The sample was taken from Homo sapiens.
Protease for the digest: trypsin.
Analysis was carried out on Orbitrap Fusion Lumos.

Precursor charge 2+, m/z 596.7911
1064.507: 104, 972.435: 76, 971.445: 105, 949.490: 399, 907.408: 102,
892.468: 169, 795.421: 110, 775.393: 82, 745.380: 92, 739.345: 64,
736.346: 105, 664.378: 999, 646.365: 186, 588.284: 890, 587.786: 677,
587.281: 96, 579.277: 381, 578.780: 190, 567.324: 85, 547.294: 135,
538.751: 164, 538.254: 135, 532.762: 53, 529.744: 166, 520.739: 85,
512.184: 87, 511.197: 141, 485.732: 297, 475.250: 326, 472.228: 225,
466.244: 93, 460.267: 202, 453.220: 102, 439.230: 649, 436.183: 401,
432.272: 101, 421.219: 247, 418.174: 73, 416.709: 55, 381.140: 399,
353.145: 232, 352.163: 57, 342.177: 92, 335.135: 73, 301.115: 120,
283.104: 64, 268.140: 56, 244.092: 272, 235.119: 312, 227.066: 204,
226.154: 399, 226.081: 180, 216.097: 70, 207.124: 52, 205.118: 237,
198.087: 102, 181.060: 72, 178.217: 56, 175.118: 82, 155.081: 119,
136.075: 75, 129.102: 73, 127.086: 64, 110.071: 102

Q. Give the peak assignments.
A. 205.12 y2+ +SV | 342.18 y3+ +H | 439.23 y4+ +P | 567.32 y5+ +K | 664.38 y6+ +P | 795.42 y7+ +M | 892.47 y8+ +P | 949.49 y9+ +G | 475.25 y9++ | 1064.51 y10+ +D | 532.76 y10++ | 244.09 b2+ +QD | 301.12 b3+ +G | 538.25 b10++ | 421.22 y4-H2O+ | 646.37 y6-H2O+ | 466.24 y9-H2O++ | 226.08 b2-H2O+ | 227.07 b2-NH3+ | 283.10 b3-H2O+ | 381.14 b4-NH3+ | 511.20 b5-H2O+ | 512.18 b5-NH3+ | 736.35 b7-H2O+ | 971.45 b9-NH3+ | 485.73 b9-H2O++ | 529.74 b10-NH3++ | 216.10 a2+ | 587.79 parent-H2O++ | 588.28 parent-NH3++ | 127.09 int(GP-CO) | 155.08 int(GP) | 207.12 int(PH-CO) | 226.15 int(PK) | 235.12 int(PH) | 460.27 int(PKPH) | 547.29 int(PKPHS) | 110.07 Imm-H | 538.75 b10++ isotope

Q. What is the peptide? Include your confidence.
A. QDGPMPKPHSV
Assignment confidence: high, 99%
Alternative assignments: n/a

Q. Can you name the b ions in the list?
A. b2, b3 and b10.

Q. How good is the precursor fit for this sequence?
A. The theoretical value, m/z 596.7926, yields a relative error of -2.5 ppm.

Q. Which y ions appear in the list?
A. y2, y3, y4, y5, y6, y7, y8, y9 and y10.

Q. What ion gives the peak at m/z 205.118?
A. m/z 205.118, ion y2+, the last 2 residues (SV), charge 1+.